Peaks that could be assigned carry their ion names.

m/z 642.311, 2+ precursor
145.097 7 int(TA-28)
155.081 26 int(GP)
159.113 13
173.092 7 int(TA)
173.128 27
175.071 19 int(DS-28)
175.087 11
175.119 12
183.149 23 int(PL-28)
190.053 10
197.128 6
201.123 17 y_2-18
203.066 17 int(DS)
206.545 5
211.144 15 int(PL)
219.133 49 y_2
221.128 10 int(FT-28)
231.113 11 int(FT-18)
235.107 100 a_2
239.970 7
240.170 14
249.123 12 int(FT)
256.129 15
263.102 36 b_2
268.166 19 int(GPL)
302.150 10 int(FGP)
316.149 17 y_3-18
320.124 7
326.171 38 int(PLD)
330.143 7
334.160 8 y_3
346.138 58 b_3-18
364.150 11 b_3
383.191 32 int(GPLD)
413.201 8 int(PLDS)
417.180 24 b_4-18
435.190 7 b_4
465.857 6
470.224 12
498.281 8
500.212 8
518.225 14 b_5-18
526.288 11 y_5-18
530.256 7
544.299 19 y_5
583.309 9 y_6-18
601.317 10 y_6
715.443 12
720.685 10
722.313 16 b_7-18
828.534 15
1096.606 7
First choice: DFTATFGPLDSL (prob. 99%)
Mods: none; Cleavages seen: 7 of 11; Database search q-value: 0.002; From protein: Pyruvate carboxylase, mitochondrial (PC, P11498); Species: Homo sapiens; Stretches of unproven order: D1-F2, T5-F6, P8-L9, S11-L12

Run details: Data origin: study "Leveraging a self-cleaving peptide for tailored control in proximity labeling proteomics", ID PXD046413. Sample organism: Homo sapiens. Conditions of this sample: material: cells; extract: streptavidin pull-down of biotinylated proteins. Proteins were digested with trypsin. Instrument | Q Exactive HF. Fragment peaks have been charge-reduced to 1+ wherever their charge could be determined.